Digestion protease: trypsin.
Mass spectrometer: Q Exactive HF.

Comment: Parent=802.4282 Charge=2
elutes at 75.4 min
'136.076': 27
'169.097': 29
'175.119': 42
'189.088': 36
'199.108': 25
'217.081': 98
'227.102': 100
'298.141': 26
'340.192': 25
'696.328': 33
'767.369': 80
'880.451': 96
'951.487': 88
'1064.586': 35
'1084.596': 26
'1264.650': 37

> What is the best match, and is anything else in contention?
  LPEAELALAATGYER	90%

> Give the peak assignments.
136.08 Y immonium
175.12 y1
199.11 internal PE-CO
227.10 internal PE
298.14 internal PEA
340.19 b3
696.33 y6
767.37 y7
880.45 y8
951.49 y9
1064.59 y10
1264.65 y12